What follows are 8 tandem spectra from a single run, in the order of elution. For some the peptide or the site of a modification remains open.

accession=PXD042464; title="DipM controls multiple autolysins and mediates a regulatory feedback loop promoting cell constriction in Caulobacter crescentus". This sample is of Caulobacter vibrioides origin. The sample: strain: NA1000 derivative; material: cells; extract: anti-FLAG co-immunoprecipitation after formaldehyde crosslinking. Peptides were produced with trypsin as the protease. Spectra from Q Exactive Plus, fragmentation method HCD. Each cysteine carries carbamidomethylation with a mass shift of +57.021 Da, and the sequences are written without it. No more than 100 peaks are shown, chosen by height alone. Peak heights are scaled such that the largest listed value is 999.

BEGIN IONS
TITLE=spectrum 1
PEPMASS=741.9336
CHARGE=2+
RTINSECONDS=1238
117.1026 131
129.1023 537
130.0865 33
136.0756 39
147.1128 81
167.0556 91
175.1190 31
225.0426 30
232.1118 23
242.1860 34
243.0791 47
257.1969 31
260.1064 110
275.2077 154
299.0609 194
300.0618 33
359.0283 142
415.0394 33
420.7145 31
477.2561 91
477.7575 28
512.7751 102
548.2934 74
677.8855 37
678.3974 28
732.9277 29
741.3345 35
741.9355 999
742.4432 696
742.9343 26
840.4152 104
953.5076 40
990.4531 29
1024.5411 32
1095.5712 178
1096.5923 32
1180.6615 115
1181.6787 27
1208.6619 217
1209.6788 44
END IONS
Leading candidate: VRAPESAEIAALKK, probability 90%
Modifications: none | Bond coverage: 6 of 13 | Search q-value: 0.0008
Fragment assignments: 129.1023 y1-H2O; 130.0865 y1-NH3; 147.1128 y1; 242.1860 internal LK; 257.1969 y2-H2O; 275.2077 y2; 420.7145 b8++; 477.2561 b9++; 477.7575 b9++ isotope; 512.7751 b10++; 548.2934 b11++; 732.9277 parent-H2O++; 741.9355 parent++; 742.4432 parent++ isotope; 840.4152 b8; 953.5076 b9; 1024.5411 b10; 1095.5712 b11; 1180.6615 a12; 1208.6619 b12

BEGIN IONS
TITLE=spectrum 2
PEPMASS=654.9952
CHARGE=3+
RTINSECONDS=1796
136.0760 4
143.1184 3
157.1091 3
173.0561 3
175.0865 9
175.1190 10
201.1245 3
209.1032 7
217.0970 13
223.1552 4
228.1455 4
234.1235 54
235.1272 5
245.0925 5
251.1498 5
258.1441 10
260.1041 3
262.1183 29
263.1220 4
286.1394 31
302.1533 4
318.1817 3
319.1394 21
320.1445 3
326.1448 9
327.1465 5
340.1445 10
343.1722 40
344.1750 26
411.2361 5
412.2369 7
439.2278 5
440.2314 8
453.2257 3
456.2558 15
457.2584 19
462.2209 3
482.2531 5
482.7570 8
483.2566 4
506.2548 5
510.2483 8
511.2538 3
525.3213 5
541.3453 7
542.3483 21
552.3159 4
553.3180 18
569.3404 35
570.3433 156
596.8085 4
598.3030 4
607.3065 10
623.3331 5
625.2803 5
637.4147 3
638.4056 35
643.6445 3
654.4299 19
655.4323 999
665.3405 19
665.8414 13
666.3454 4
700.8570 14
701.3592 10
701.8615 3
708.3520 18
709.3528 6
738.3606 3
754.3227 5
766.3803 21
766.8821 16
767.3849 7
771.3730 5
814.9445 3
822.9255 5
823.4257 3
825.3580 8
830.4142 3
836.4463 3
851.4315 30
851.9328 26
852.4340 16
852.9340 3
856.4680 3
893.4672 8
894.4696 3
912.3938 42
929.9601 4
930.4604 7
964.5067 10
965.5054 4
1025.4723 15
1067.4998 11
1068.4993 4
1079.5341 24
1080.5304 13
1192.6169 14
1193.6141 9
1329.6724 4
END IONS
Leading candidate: NFGIMAHIDAGKTTTTER, probability 99%
Modifications: none | Bond coverage: 15 of 17 | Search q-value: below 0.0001
Fragment assignments: 157.1091 y1-H2O; 175.1190 y1; 234.1235 a2; 235.1272 a2 isotope; 245.0925 b2-NH3; 262.1183 b2; 263.1220 b2 isotope; 302.1533 internal GIM; 318.1817 internal FGI; 319.1394 b3; 320.1445 b3 isotope; 340.1445 internal MAH; 453.2257 internal IMAH; 482.7570 y9++; 483.2566 y9++ isotope; 506.2548 y4; 596.8085 y11++; 607.3065 y5; 665.3405 y12++; 665.8414 y12++ isotope; 666.3454 y12++ 2nd isotope; 700.8570 y13++; 701.3592 y13++ isotope; 701.8615 y13++ 2nd isotope; 708.3520 y6; 709.3528 y6 isotope; 766.3803 y14++; 766.8821 y14++ isotope; 767.3849 y14++ 2nd isotope; 822.9255 y15++; 823.4257 y15++ isotope; 830.4142 b16++; 836.4463 y7; 851.4315 y16++; 851.9328 y16++ isotope; 852.4340 y16++ 2nd isotope; 852.9340 y16++ 3rd isotope; 893.4672 y8; 894.4696 y8 isotope; 964.5067 y9; 965.5054 y9 isotope; 1079.5341 y10; 1080.5304 y10 isotope; 1192.6169 y11; 1193.6141 y11 isotope; 1329.6724 y12

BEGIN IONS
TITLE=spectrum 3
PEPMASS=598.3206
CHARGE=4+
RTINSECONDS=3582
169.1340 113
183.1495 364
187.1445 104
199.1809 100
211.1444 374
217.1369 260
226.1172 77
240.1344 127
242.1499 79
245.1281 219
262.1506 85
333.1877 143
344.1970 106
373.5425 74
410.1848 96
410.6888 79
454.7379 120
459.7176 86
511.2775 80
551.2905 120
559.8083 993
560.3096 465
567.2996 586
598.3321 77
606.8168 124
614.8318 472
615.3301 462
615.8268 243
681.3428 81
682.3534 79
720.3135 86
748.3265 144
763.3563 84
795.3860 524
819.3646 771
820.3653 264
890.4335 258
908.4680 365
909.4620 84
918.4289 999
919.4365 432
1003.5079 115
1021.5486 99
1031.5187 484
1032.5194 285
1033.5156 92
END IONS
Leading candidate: DRFEEAAVLLQPLLNNPHASR, probability 99%
Modifications: none | Bond coverage: 12 of 20 | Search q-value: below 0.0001
Fragment assignments: 183.1495 internal PL-CO; 211.1444 internal PL; 226.1172 internal QP; 242.1499 internal LQ; 262.1506 y2; 333.1877 y3; 373.5425 y10+++; 410.1848 b7++; 410.6888 b7++ isotope; 454.7379 y8++; 459.7176 b8++; 511.2775 y9++; 551.2905 y10-NH3++; 559.8083 y10++; 560.3096 y10++ isotope; 567.2996 y5; 614.8318 y11-H2O++; 615.3301 y11-H2O++ isotope; 615.8268 y11-H2O++ 2nd isotope; 681.3428 y6; 748.3265 b6; 795.3860 y7; 819.3646 b7; 820.3653 b7 isotope; 890.4335 a8; 908.4680 y8; 918.4289 b8; 919.4365 b8 isotope; 1021.5486 y9; 1031.5187 b9; 1032.5194 b9 isotope; 1033.5156 b9 2nd isotope

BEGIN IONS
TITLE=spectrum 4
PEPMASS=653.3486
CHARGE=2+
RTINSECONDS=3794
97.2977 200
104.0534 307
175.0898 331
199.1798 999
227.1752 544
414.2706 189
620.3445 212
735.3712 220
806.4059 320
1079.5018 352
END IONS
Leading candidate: ILSWADIAASMK, probability 90%
Modifications: none | Bond coverage: 4 of 11 | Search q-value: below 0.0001
Fragment assignments: 104.0534 imm M; 199.1798 a2; 227.1752 b2; 620.3445 y6; 735.3712 y7; 806.4059 y8

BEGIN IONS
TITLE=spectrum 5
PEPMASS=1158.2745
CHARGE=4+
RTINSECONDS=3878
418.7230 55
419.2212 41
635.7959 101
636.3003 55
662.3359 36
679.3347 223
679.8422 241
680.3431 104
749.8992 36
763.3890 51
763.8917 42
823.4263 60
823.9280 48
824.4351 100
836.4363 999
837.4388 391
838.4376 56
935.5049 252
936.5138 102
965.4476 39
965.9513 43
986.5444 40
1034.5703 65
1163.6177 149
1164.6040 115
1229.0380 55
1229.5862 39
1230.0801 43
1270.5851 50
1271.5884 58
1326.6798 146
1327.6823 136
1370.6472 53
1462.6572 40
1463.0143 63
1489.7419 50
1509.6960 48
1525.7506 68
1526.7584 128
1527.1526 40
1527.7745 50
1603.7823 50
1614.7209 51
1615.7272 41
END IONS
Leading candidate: NMPNETVDRLTEDVGGFNNASTWDDFTNYYEVVPANHLER, probability 60%
Fragment assignments: 418.7230 y7++; 419.2212 y7++ isotope; 836.4363 y7; 837.4388 y7 isotope; 838.4376 y7 2nd isotope; 935.5049 y8; 936.5138 y8 isotope; 1034.5703 y9; 1163.6177 y10; 1326.6798 y11; 1327.6823 y11 isotope; 1489.7419 y12; 1603.7823 y13

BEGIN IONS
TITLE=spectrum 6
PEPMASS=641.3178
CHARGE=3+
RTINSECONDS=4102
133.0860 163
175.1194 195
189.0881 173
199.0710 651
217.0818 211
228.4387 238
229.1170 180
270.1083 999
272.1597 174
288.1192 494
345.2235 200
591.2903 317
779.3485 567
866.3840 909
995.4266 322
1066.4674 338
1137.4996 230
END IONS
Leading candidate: DTAVLTALAAESGMMDVAR, probability 99%
Modifications: none | Bond coverage: 10 of 18 | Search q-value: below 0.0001
Fragment assignments: 175.1194 y1; 189.0881 a2; 199.0710 b2-H2O; 217.0818 b2; 270.1083 b3-H2O; 272.1597 internal TAV; 288.1192 b3; 345.2235 y3; 591.2903 y5; 779.3485 y7; 866.3840 y8; 995.4266 y9; 1066.4674 y10; 1137.4996 y11

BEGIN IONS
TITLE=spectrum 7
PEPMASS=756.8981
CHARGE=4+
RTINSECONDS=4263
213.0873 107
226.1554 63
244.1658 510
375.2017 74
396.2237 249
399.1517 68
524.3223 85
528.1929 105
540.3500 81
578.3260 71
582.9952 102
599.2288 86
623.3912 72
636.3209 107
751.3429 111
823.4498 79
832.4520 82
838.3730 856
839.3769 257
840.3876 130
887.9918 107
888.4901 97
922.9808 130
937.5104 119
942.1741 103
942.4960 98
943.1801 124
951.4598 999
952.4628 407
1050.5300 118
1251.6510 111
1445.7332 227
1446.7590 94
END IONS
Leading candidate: EAPDGEEALKNLLAKPANLVISDFNMPK, probability 90%
Modifications: none | Bond coverage: 10 of 27 | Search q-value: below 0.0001
Fragment assignments: 213.0873 internal PD; 226.1554 y2-H2O; 244.1658 y2; 375.2017 y3; 396.2237 internal PANL; 399.1517 internal PDGE; 528.1929 internal PDGEE; 599.2288 b6; 636.3209 y5; 751.3429 y6; 838.3730 y7; 839.3769 y7 isotope; 840.3876 y7 2nd isotope; 922.9808 b18-NH3++; 942.1741 y26+++; 951.4598 y8; 952.4628 y8 isotope; 1050.5300 y9; 1445.7332 y13

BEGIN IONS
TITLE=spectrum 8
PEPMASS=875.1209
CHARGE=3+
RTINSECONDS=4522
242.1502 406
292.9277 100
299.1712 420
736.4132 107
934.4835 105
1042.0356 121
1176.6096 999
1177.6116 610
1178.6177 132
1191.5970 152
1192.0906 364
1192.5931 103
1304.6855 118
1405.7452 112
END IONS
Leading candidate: IQGLESGASDFLTKPIDDVMLFAR, probability 90%
Modifications: none | Bond coverage: 8 of 23 | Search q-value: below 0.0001
Fragment assignments: 242.1502 b2; 299.1712 b3; 736.4132 y6; 934.4835 y16++; 1042.0356 y19++; 1176.6096 y10; 1177.6116 y10 isotope; 1178.6177 y10 2nd isotope; 1191.5970 y22++; 1192.0906 y22++ isotope; 1192.5931 y22++ 2nd isotope; 1304.6855 y11; 1405.7452 y12